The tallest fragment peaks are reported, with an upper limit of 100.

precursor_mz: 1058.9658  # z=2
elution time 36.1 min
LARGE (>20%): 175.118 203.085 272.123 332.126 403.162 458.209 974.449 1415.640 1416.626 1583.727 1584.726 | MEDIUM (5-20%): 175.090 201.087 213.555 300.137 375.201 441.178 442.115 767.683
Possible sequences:
1. MAEAMPAPENTPSTAGADAER: very likely, 90%
Chemical formula: C85H137N25O34S2
Calculated monoisotopic mass: 2115.9201 Da
Bond coverage: 8 of 20
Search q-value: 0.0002
Order taken from the database: M1-A2, P6-A7, P8-T11, P12-D18, A19-E20
Peaks accounted for:
y1 175.118
y3 375.201
y10 974.449
y14 1415.640
y16 1583.727
b2 203.085
b3 332.126
b4 403.162
a2 175.090
AE internal 201.087
AEA internal 272.123
AMP internal 300.137

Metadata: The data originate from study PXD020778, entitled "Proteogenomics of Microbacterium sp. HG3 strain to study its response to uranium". Sample species: Microbacterium sp. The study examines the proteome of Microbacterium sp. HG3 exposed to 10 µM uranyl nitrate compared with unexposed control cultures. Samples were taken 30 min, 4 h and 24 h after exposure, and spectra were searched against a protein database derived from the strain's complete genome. The protein sample was treated with trypsin for digestion. For these measurements the instrument was Q Exactive HF.